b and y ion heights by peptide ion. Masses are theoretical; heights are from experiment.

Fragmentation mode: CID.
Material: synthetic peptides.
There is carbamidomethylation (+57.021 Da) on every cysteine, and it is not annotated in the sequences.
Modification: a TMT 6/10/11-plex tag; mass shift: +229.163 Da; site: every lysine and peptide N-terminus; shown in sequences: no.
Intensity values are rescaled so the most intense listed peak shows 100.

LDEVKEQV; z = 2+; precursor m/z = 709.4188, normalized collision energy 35
[343.254, 9.0] (b1)
[458.281, 50.0] (b2)
[522.329, 26.0] (b5^2+)
[586.850, 46.0] (b6^2+)
[587.324, 43.0] (b3)
[650.879, 100.0] (b7^2+)
[686.392, 17.0] (b4)
[732.445, 13.0] (y4)
[831.514, 19.0] (y5)
[960.556, 44.0] (y6)
[1043.650, 2.0] (b5)
[1075.583, 21.0] (y7)
[1172.693, 2.0] (b6)

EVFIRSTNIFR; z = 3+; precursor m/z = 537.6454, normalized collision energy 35
[175.119, 20.0] (y1)
[322.187, 9.0] (y2)
[359.213, 16.0] (b1)
[435.271, 8.0] (y3)
[437.771, 28.0] (b5^2+)
[447.251, 6.0] (y7^2+)
[458.281, 26.0] (b2)
[481.287, 5.0] (b6^2+)
[503.793, 6.0] (y8^2+)
[549.314, 12.0] (y4)
[577.327, 10.0] (y9^2+)
[588.832, 62.0] (b8^2+)
[605.350, 55.0] (b3)
[626.862, 51.0] (y10^2+)
[645.374, 64.0] (b9^2+)
[650.362, 16.0] (y5)
[718.434, 100.0] (b4)
[737.394, 46.0] (y6)
[1176.657, 2.0] (b8)
[1289.741, 2.0] (b9)

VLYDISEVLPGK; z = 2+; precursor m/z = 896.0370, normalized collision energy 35
[329.239, 8.0] (b1)
[376.276, 13.0] (y1)
[433.297, 4.0] (y2)
[442.323, 12.0] (b2)
[530.350, 100.0] (y3)
[605.386, 10.0] (b3)
[643.434, 31.0] (y4)
[720.413, 58.0] (b4)
[742.502, 15.0] (y5)
[833.497, 22.0] (b5)
[871.545, 7.0] (y6)
[920.529, 9.0] (b6)
[958.577, 23.0] (y7)
[1049.572, 23.0] (b7)
[1071.661, 33.0] (y8)
[1148.640, 44.0] (b8)
[1186.688, 12.0] (y9)
[1261.724, 64.0] (b9)
[1349.751, 12.0] (y10)
[1415.798, 2.0] (b11)
[1462.835, 11.0] (y11)

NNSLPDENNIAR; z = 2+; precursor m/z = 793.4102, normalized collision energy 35
[344.213, 7.0] (b1)
[359.240, 2.0] (y3)
[458.256, 9.0] (b2)
[473.283, 7.0] (y4)
[545.288, 28.0] (b3)
[587.326, 22.0] (y5)
[658.372, 62.0] (b4)
[716.369, 100.0] (y6)
[755.425, 5.0] (b5)
[831.396, 4.0] (y7)
[870.452, 72.0] (b6)
[928.448, 67.0] (y8)
[999.494, 16.0] (b7)
[1041.532, 12.0] (y9)
[1113.537, 5.0] (b8)
[1128.564, 15.0] (y10)
[1227.580, 7.0] (b9)
[1242.607, 11.0] (y11)
[1340.664, 10.0] (b10)
[1411.702, 12.0] (b11)

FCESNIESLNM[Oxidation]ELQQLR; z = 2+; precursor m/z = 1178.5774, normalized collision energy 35
[657.404, 50.0] (y5)
[666.312, 50.0] (b3)
[867.387, 75.0] (b5)
[980.471, 75.0] (b6)
[1109.513, 100.0] (b7)
[1196.546, 25.0] (b8)
[1247.641, 50.0] (y10)
[1309.630, 25.0] (b9)
[1376.684, 25.0] (y11)
[1423.672, 25.0] (b10)

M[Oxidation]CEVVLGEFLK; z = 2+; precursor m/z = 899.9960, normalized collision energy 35
[376.276, 38.0] (y1)
[377.206, 11.0] (b1)
[489.360, 18.0] (y2)
[517.826, 2.0] (y7^2+)
[537.236, 3.0] (b2)
[636.428, 50.0] (y3)
[666.279, 14.0] (b3)
[711.897, 4.0] (y10^2+)
[765.471, 36.0] (y4)
[822.492, 100.0] (y5)
[864.416, 32.0] (b5)
[935.576, 60.0] (y6)
[977.500, 34.0] (b6)
[1034.645, 44.0] (y7)
[1133.713, 26.0] (y8)
[1163.564, 26.0] (b8)
[1262.756, 11.0] (y9)
[1310.632, 10.0] (b9)
[1422.786, 20.0] (y10)
[1423.716, 27.0] (b10)

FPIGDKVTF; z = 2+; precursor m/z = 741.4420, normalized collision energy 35
[377.239, 46.0] (b1)
[474.291, 3.0] (b2)
[504.800, 7.0] (y7^2+)
[553.326, 8.0] (y8^2+)
[558.845, 15.0] (b6^2+)
[587.375, 8.0] (b3)
[608.379, 19.0] (b7^2+)
[644.397, 2.0] (b4)
[658.903, 20.0] (b8^2+)
[723.460, 47.0] (y4)
[759.424, 45.0] (b5)
[838.487, 3.0] (y5)
[895.509, 16.0] (y6)
[1008.593, 4.0] (y7)
[1105.646, 100.0] (y8)

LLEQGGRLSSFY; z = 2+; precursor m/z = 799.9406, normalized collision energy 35
[329.150, 9.0] (y2)
[343.254, 47.0] (b1)
[443.725, 2.0] (y8^2+)
[456.338, 36.0] (b2)
[492.295, 38.0] (b7^2+)
[503.214, 1.0] (y4)
[548.837, 7.0] (b8^2+)
[572.275, 3.0] (y10^2+)
[585.381, 79.0] (b3)
[592.353, 20.0] (b9^2+)
[616.298, 1.0] (y5)
[628.817, 1.0] (y11^2+)
[635.869, 48.0] (b10^2+)
[709.404, 100.0] (b11^2+)
[713.440, 31.0] (b4)
[770.461, 16.0] (b5)
[772.399, 6.0] (y6)
[827.482, 10.0] (b6)
[829.420, 9.0] (y7)
[886.442, 36.0] (y8)
[983.584, 6.0] (b7)
[1014.500, 66.0] (y9)
[1096.668, 4.0] (b8)
[1143.543, 51.0] (y10)
[1183.700, 5.0] (b9)
[1256.627, 83.0] (y11)
[1270.732, 5.0] (b10)
[1417.800, 2.0] (b11)